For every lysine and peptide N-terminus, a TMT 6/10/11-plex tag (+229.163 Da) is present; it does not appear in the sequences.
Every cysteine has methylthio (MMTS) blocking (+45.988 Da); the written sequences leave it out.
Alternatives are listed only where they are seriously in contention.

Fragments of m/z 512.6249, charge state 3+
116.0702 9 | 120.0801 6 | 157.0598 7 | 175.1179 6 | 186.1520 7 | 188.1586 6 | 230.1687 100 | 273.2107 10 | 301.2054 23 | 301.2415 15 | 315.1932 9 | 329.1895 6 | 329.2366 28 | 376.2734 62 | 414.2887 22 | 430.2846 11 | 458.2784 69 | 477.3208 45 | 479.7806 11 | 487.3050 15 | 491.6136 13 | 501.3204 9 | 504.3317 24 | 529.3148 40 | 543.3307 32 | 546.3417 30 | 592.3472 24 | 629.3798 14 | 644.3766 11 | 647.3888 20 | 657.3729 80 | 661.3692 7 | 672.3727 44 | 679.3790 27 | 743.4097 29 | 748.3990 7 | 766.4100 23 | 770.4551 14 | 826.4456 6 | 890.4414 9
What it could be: {"VEAQLSSDTK": "confident, 99%"}
PTMs: only the fixed ones
Elemental formula: C60[13C]8H116N14[15N]2O23
Mass error: -5.2 ppm
Explained intensity: 62%
Matched peaks:
230.17: intact tag
301.24: a1
329.24: b1
376.27: y1
430.28: a2
458.28: b2
477.32: y2
501.32: a3
529.31: b3
592.35: y3
629.38: a4
657.37: b4
661.37: y4-H2O
679.38: y4
748.40: y5-H2O
766.41: y5
770.46: b5

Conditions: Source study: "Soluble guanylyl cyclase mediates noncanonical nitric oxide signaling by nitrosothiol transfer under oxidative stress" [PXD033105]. Species listed for the study: Mus musculus and Rattus norvegicus. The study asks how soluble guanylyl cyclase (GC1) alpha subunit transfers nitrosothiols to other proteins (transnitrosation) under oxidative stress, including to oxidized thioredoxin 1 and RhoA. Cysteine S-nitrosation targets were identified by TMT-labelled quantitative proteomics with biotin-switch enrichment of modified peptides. Enzyme used for proteolysis: trypsin. These spectra were measured on Q Exactive HF.